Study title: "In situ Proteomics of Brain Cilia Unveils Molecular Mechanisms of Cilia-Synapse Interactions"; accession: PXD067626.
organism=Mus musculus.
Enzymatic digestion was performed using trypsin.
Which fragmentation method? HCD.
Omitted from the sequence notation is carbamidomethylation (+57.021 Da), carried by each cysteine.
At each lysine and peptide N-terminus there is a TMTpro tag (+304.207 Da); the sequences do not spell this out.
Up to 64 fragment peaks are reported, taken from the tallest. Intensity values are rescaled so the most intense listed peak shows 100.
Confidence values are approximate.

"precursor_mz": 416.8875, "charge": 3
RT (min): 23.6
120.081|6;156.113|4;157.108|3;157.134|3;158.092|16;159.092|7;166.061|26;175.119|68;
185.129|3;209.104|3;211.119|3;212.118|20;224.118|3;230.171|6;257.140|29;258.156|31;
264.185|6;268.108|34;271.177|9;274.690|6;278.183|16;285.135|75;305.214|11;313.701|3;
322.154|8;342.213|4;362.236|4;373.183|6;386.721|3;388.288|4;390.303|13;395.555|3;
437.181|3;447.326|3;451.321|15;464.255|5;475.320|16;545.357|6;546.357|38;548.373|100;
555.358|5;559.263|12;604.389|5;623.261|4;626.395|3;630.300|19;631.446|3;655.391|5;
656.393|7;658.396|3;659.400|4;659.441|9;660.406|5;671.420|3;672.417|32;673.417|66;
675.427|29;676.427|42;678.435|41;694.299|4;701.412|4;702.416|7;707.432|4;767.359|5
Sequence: IHAWDM[Oxidation]R, very likely
Chemical formula: C49[13C]7H86N14[15N]2O14S | Calculated monoisotopic mass: 1247.6406 Da | Precursor error: +0.1 ppm | Matched intensity: 26% | Backbone bonds with an ion: 5 of 6 | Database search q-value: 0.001 | From protein: Thimet oligopeptidase (Thop1, Q8C1A5) | Organism: Mus musculus | Neutral mass: 1247.641 Da
Labelled peaks:
ion	m/z
y1	175.119
y2	322.154
y3	437.181
y4	623.261
y5	694.299
b2	555.358
b2^2+	278.183
b3	626.395
b3^2+	313.701
b5^2+	464.255
y1-H2O	157.108
y1-NH3	158.092
y2-CH4SO	258.156
y3-CH4SO	373.183
y4-CH4SO	559.263
y5-CH4SO	630.300
y6-CH4SO	767.359
a1	390.303
precursor-CH4SO^3+	395.555
immonium W	159.092
whole tag	305.214